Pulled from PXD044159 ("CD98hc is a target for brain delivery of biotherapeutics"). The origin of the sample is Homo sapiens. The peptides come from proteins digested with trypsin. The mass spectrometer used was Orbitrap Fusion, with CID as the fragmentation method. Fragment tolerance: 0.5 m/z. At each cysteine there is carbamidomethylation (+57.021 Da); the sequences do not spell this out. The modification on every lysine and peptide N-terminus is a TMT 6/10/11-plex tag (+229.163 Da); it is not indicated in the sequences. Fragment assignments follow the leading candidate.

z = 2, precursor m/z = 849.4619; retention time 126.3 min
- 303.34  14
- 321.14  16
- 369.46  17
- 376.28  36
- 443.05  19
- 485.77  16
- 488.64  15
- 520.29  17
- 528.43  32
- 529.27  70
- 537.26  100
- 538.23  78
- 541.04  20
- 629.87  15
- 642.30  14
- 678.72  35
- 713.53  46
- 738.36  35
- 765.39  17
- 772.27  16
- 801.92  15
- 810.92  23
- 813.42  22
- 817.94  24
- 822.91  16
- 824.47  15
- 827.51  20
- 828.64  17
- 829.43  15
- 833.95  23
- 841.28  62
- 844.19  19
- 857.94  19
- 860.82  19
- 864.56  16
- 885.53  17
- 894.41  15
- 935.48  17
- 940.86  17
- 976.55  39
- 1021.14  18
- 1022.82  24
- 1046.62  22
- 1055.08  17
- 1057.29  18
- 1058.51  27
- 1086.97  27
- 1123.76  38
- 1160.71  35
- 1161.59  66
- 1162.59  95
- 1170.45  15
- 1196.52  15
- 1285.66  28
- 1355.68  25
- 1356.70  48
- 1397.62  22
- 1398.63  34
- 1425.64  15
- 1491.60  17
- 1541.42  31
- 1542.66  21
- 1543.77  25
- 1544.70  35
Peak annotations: 303.34 y2, 537.26 y4, 765.39 y6, 1397.62 y12, 529.27 b3, 642.30 b4, 1046.62 b8, 1161.59 b9, 841.28 parent-NH3(2+)
Likeliest peptide: ALN[Deamidated]LGYALDYAQR
Estimated probability: 75%
Alternative assignments: another sequence or form (25%)